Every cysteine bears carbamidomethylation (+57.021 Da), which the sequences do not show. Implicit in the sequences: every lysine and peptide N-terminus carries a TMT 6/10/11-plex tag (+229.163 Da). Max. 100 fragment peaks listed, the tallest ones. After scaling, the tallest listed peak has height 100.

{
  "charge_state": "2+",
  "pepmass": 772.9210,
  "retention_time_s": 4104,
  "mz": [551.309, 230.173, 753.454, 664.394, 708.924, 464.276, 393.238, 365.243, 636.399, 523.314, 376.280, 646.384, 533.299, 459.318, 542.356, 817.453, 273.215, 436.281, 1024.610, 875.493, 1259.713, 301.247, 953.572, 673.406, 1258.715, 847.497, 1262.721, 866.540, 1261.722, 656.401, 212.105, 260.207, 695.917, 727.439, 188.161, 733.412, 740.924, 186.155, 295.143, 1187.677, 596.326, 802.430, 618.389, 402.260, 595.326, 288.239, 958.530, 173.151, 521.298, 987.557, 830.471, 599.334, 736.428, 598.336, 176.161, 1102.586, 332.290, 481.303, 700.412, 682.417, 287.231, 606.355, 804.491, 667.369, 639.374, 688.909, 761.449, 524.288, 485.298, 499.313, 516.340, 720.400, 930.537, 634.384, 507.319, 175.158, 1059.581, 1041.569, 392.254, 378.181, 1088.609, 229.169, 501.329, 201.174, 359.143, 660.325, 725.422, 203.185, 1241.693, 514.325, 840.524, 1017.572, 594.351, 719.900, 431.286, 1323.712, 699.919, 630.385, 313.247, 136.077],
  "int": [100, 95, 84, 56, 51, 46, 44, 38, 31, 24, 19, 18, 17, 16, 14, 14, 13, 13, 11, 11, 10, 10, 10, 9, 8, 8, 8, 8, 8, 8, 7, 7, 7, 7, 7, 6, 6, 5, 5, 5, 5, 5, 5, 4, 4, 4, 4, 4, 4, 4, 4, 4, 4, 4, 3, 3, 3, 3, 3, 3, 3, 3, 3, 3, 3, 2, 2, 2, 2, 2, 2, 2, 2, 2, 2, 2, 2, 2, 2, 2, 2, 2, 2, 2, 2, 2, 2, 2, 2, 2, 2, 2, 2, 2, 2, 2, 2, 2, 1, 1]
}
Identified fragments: 376.280 -> y1 | 523.314 -> y2 | 393.238 -> b1 | 464.276 -> b2 | 551.309 -> b3 | 664.394 -> b4 | 761.449 -> b5 | 875.493 -> b6 | 459.318 -> y2-CH4SO | 606.355 -> y3-CH4SO | 720.400 -> y4-CH4SO | 817.453 -> y5-CH4SO | 930.537 -> y6-CH4SO | 1017.572 -> y7-CH4SO | 1088.609 -> y8-CH4SO | 533.299 -> b3-H2O | 646.384 -> b4-H2O | 958.530 -> b7-CH4SO | 365.243 -> a1 | 436.281 -> a2 | 636.399 -> a4 | 847.497 -> a6 | 740.924 -> precursor-CH4SO++ | 359.143 -> int(PNM(ox)) | 136.077 -> imm(Y) | 230.173 -> intact tag
Ranking:
  YASLPNM(ox)M(ox)K	near certain, 99%
Modifications: oxidation on M7 and oxidation on M8
Monoisotopic mass: 1543.8144 Da
Error: +8.4 ppm
Bonds covered: 8 of 8
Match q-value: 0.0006
Protein's organism: Desulfitobacterium hafniense

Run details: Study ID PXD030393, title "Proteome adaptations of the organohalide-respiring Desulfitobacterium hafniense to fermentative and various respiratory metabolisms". Organism of origin: Desulfitobacterium hafniense DCB-2. Recorded for this sample: strain: DCB-2; material: cells; extract: OFF-Gel peptide fraction; fraction: 12. Proteolysis: trypsin. Note that the data were acquired on Orbitrap Fusion Lumos with HCD fragmentation.